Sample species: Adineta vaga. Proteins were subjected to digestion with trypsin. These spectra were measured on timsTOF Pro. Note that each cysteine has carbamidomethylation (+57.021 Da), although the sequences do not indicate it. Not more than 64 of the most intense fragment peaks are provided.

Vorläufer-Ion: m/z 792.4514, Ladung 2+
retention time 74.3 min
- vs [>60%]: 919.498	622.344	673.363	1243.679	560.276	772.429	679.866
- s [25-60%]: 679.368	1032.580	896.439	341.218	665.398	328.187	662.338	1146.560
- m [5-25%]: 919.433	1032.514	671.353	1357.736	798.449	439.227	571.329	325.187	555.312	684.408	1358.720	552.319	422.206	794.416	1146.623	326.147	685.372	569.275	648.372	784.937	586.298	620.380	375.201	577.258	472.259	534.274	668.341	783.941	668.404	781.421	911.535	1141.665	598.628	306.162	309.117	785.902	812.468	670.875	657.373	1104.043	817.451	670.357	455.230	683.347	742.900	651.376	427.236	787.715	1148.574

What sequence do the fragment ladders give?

The precursor, m/z 792.4514 with charge state 2+, has neutral mass 1582.888 Da.

The y series goes from the C-terminus, and its starting value is water plus a proton (19.018):
y? 375.201: +356.183 = a gap of unknown composition
y? 560.276: +185.075 = perhaps A + N, or G + Q (order unknown)
y? 673.363: +113.087 = L/I
y? 772.429: +99.066 = V
y? 919.498: +147.069 = F
y? 1032.580: +113.082 = L/I
y? 1146.623: +114.043 = N
y? 1243.679: +97.056 = P
y? 1357.736: +114.057 = N
Subtracting the last y ion from MH+: 226.16 = a mass that would fit L/I + L/I

b series, reading in from the N-terminus, initial value a proton (1.007):
b? 341.218: +340.211 = a gap of unknown composition
b? 552.319: +211.101 = perhaps N + P (order unknown)
b? 665.398: +113.079 = L/I
b? 812.468: +147.070 = F
b? 911.535: +99.067 = V

The steps fix [226.16 Da]NPNLFVL[185.075 Da][356.183 Da], where a mass stands for residues that they leave open. Each L may be isoleucine.

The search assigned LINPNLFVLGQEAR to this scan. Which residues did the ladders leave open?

LI weighs 226.168, for the gap of 226.16.
GQ weighs 185.080, for the gap of 185.075.
EAR weighs 356.181, for the gap of 356.183.
Total: 1582.883 Da calculated, 1582.888 Da from the precursor.

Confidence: very high
Peaks accounted for: 325.19 [internal INP]; 326.15 [internal NPN]; 341.22 [b3]; 375.20 [y3]; 439.23 [internal INPN]; 472.26 [internal PNLF]; 552.32 [b5]; 560.28 [y5]; 622.34 [y11(2+)]; 648.37 [b6-17]; 665.40 [b6]; 670.36 [y12-18(2+)]; 673.36 [y6]; 679.37 [y12(2+)]; 679.87 [y12(2+) M+1]; 684.41 [internal PNLFVL]; 772.43 [y7]; 783.94 [p-17(2+)]; 812.47 [b7]; 911.54 [b8]; 919.50 [y8]; 1032.58 [y9]; 1146.62 [y10]; 1243.68 [y11]; 1357.74 [y12]